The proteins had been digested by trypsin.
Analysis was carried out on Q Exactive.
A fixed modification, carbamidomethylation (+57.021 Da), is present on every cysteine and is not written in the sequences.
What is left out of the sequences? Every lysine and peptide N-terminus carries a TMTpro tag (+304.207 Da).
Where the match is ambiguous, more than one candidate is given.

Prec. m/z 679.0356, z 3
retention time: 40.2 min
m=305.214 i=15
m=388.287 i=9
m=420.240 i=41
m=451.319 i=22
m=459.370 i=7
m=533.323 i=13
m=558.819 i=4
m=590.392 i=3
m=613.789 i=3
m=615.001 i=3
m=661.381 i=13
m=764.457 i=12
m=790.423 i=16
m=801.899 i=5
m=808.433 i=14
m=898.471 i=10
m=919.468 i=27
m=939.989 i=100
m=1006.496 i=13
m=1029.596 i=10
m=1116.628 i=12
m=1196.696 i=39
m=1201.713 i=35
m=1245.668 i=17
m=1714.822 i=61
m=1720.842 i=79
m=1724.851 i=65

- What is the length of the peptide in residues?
  Number of residues: 12.

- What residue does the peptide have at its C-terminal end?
  Residue: lysine (K).

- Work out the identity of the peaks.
  451.319 y1, 1029.596 y6, 1116.628 y7, 558.819 y7^2, 1245.668 y8, 808.433 y11^2, 420.240 b1, 533.323 b2, 661.381 b3, 790.423 b4, 919.468 b5, 1006.496 b6, 590.392 y2-NH3, 764.457 y4-NH3, 305.214 whole tag

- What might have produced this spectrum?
    DIQEESTFSSRK: 0.99

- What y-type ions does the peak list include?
  y1, y6, y7, y8 and y11.

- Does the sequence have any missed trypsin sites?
  Missed sites: 1, after R11.